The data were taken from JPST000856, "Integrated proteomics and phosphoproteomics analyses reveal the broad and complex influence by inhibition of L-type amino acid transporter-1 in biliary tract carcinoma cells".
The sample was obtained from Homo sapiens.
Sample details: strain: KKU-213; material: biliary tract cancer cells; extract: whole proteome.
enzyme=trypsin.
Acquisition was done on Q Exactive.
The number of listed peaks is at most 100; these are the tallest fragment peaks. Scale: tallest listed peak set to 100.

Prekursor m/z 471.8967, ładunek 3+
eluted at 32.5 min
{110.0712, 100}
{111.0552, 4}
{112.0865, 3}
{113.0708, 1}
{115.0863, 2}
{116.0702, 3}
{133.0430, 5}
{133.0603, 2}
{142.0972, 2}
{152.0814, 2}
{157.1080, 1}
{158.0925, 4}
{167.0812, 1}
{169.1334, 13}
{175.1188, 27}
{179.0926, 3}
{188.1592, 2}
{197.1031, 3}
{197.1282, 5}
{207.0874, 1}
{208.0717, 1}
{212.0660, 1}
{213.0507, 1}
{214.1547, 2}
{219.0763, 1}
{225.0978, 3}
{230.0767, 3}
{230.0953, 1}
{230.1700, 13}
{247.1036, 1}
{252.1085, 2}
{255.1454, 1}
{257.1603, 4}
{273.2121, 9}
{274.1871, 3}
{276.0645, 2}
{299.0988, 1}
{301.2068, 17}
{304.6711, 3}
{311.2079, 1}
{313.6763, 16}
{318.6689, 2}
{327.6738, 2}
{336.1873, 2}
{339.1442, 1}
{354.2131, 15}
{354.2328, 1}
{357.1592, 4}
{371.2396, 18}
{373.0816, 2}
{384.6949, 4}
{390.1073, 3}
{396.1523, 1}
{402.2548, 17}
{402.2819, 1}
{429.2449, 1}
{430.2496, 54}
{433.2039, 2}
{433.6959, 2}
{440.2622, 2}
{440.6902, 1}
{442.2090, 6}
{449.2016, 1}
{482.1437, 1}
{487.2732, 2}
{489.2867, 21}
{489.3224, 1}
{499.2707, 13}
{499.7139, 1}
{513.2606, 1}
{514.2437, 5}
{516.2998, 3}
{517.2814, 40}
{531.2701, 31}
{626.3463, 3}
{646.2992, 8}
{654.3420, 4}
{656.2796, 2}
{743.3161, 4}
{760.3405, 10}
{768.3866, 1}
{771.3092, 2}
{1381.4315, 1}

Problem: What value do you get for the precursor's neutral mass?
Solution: It is 1412.668 Da, since (m/z − 1.00728) × 3 gives that value.

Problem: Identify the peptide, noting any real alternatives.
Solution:
1) [TMT6plex]-AESHNDC[Carbamidomethyl]PVR, 0.99

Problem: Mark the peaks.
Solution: {"175.1188": "y1+", "274.1871": "y2+", "371.2396": "y3+", "531.2701": "y4+", "646.2992": "y5+", "760.3405": "y6+", "449.2016": "y7++", "301.2068": "b1+", "430.2496": "b2+", "517.2814": "b3+", "654.3420": "b4+", "327.6738": "b4++", "768.3866": "b5+", "384.6949": "b5++", "442.2090": "b6++", "157.1080": "y1-H2O+", "158.0925": "y1-NH3+", "257.1603": "y2-NH3+", "354.2131": "y3-NH3+", "513.2606": "y4-H2O+", "514.2437": "y4-NH3+", "743.3161": "y6-NH3+", "440.6902": "y7-NH3++", "499.2707": "b3-H2O+", "318.6689": "b4-H2O++", "433.2039": "b6-H2O++", "433.6959": "b6-NH3++", "273.2121": "a1+", "402.2548": "a2+", "489.2867": "a3+", "626.3463": "a4+", "169.1334": "int. PV-CO", "197.1031": "int. SH-CO", "197.1282": "int. PV", "207.0874": "int. SH-H2O", "225.0978": "int. SH", "230.0767": "int. ND", "252.1085": "int. HN", "276.0645": "int. DC[Carbamidomethyl]", "357.1592": "int. C[Carbamidomethyl]PV", "390.1073": "int. NDC[Carbamidomethyl]", "110.0712": "imm. H", "112.0865": "imm. R-NH3", "133.0430": "imm. C(cam)", "230.1700": "whole tag"}